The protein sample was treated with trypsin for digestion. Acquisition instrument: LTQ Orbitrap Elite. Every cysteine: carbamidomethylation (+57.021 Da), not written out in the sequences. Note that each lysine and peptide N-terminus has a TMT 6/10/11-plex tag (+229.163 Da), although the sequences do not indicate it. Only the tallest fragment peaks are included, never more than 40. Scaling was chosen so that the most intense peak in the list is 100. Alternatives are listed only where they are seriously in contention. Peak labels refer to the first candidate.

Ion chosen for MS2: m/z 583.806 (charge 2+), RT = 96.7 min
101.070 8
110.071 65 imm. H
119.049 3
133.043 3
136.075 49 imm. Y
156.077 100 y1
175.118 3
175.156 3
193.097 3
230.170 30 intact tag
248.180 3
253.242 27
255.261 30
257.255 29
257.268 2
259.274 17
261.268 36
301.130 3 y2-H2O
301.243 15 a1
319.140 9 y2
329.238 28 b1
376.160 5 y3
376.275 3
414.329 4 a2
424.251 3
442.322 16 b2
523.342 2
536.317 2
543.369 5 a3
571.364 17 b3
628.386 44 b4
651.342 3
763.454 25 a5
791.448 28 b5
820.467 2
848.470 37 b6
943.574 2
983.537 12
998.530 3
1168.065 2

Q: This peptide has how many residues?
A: Residue count: 8.

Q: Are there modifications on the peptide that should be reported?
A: The answer is no.

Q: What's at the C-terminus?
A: Histidine, symbol H.

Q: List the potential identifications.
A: VIEGYGYH (0.99)